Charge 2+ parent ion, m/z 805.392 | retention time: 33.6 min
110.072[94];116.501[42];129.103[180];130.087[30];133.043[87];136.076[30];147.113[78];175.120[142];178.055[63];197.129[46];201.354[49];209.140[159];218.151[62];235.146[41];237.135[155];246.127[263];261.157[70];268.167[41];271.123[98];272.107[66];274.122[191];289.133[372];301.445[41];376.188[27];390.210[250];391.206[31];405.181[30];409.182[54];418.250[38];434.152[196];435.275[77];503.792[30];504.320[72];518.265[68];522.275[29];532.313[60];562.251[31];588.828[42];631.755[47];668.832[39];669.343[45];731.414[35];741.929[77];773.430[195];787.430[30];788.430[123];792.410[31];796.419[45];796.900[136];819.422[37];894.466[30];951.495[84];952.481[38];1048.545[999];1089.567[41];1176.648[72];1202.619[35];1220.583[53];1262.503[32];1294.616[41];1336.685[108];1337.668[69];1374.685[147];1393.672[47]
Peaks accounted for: y10 1048.55; C(cam)K internal 289.13; a2 246.13; y4 390.21; b3 434.15; b2 274.12; y1 175.12; y12 1336.69; a1 133.04; y9 951.50; y11 1176.65; b10 1220.58; y11²⁺ 588.83; y12²⁺ 668.83; y7 731.41; b4 562.25; y8 894.47; Y immonium 136.08
Likeliest peptide: C(cam)IC(cam)KPGYLLDGTGR
Reliability: almost certain, 99%
Close rivals: none
Molecular formula: C68H112N20O21S2; Calculated monoisotopic mass: 1608.7752 Da; Cleavages seen: 8 of 13; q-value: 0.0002
Looks chimeric with: HVGDLGNVTADASGVAK, 2+, precursor 805.91. Ions: y1 147.11; y2 218.15; b2 237.14; b4 409.18; y6 532.31; y9 819.42; y15 1374.69; b15 1393.67

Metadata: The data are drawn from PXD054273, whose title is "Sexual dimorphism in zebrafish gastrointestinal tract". This one is from Danio rerio. Recorded for this sample: material: gastrointestinal tract. The peptides come from proteins digested with trypsin. Fragmentation by HCD; spectra measured on Q Exactive HF.